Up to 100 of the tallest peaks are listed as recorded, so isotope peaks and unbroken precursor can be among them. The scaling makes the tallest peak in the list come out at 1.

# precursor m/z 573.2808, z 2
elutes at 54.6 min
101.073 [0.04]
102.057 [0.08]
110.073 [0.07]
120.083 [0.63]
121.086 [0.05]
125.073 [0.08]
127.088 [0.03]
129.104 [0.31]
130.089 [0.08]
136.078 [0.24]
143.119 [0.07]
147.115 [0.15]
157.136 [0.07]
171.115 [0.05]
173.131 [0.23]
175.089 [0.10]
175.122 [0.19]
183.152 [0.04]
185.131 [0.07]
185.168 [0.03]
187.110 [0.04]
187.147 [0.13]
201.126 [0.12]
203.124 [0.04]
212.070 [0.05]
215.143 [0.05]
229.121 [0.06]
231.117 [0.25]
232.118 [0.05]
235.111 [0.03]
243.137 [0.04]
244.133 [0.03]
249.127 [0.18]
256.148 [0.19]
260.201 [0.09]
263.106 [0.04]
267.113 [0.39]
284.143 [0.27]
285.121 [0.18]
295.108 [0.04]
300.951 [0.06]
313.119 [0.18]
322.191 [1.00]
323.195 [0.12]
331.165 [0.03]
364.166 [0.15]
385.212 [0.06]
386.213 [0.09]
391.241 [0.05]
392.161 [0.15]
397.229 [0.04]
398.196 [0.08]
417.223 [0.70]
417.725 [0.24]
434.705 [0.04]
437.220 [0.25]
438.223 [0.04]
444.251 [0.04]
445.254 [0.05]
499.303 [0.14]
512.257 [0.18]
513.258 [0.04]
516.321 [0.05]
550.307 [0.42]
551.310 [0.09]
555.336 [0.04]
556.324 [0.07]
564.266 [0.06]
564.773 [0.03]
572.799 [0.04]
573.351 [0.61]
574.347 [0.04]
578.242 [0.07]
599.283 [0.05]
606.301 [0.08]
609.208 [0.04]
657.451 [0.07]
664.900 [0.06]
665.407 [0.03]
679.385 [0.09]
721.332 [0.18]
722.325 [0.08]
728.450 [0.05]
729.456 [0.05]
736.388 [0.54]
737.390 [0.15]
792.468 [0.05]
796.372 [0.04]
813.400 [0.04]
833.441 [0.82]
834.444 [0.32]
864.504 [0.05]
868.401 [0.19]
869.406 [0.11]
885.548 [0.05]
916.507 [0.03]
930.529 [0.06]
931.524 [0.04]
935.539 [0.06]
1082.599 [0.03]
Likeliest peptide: N[-17.0265]GGTPWLDFR 70%
Annotated peaks: imm. F 120.083 | imm. F 13C 121.086 | y1 175.122 | internal LD-CO 201.126 | b3 212.070 | internal LD 229.121 | internal DF-CO 235.111 | internal PW-CO 256.148 | internal DF 263.106 | internal PW 284.143 | a4 285.121 | b4-H2O 295.108 | b4 313.119 | y2 322.191 | y2 13C 323.195 | b5-H2O 392.161 | internal PWL 397.229 | y6++ 417.223 | y6++ 13C 417.725 | y3 437.220 | y3 13C 438.223 | internal PWLD 512.257 | internal PWLD 13C 513.258 | y4 550.307 | y4 13C 551.310 | b6-H2O 578.242 | y5 736.388 | y5 13C 737.390 | y6 833.441 | y6 13C 834.444

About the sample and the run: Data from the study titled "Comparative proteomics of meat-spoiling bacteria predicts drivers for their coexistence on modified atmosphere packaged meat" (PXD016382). Digestion of the proteins employed trypsin. Tandem mass spectra were obtained on Q Exactive HF-X by means of HCD fragmentation.